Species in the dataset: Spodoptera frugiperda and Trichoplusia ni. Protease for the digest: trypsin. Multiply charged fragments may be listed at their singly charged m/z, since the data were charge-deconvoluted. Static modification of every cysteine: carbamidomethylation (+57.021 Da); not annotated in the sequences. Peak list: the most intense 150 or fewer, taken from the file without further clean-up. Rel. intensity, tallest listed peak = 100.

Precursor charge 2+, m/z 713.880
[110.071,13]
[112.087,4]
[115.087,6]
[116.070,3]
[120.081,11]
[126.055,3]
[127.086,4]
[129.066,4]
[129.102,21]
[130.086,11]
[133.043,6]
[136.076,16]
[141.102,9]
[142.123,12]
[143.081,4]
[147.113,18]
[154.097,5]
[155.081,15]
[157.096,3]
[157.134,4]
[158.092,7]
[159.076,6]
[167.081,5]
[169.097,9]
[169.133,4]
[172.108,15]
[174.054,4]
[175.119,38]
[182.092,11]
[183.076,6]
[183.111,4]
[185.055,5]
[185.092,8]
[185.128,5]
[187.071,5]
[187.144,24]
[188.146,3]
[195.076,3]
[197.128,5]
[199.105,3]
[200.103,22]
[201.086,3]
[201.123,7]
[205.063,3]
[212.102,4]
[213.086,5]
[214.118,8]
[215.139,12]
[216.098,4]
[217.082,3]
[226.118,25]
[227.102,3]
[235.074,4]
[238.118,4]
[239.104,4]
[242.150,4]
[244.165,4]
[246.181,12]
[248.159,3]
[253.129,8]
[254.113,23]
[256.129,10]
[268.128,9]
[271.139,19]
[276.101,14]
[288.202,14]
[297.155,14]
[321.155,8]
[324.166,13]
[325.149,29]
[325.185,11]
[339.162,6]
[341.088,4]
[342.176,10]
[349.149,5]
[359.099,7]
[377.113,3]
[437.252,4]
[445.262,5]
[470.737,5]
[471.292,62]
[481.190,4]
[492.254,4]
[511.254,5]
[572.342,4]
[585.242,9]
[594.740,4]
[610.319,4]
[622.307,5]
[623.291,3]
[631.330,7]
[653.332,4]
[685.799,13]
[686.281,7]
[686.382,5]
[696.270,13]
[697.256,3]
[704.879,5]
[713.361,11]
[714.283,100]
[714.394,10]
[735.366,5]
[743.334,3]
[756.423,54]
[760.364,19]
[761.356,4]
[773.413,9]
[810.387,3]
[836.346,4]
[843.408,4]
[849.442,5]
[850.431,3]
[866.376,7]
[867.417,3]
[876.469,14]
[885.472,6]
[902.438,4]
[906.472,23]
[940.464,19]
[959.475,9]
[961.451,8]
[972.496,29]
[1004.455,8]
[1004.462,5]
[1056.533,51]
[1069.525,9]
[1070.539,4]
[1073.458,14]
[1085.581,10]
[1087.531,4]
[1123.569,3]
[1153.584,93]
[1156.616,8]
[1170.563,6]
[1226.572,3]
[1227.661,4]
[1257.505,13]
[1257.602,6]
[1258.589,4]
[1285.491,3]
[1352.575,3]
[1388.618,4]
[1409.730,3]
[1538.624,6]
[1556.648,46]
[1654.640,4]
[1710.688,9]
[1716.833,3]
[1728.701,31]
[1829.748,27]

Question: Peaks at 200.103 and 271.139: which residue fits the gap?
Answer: A gap of 71.036 fits alanine (A), residue mass 71.037.

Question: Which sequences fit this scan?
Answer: QAAALSEPSTPQVK 0.99

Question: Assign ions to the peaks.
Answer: 129.10 = y1-H2O, 130.09 = y1-NH3, 147.11 = y1, 172.11 = a2, 182.09 = b2-H2O, 183.08 = b2-NH3, 200.10 = b2, 214.12 = internal-AAA, 246.18 = y2, 253.13 = b3-H2O, 254.11 = b3-NH3, 271.14 = b3, 324.17 = b4-H2O, 325.15 = b4-NH3, 325.19 = internal-PQV, 342.18 = b4, 437.25 = b5-H2O, 471.29 = y4, 511.25 = internal-PSTPQ, 572.34 = y5, 610.32 = internal-PSTPQV, 704.88 = precursor-H2O^2, 756.42 = y7, 885.47 = y8, 972.50 = y9, 1085.58 = y10, 1156.62 = y11, 1227.66 = y12

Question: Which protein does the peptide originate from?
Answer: E3 ubiquitin-protein transferase MAEA (LOC118270338, A0A2H1W8V7, Spodoptera frugiperda), residues 100 to 113.

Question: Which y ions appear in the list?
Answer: y1, y2, y4, y5, y7, y8, y9, y10, y11 and y12.

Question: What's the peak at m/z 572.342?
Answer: The annotation at m/z 572.342 is y5, which stands for the last 5 residues (TPQVK), charge 1+.

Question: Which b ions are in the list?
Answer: b2, b3 and b4.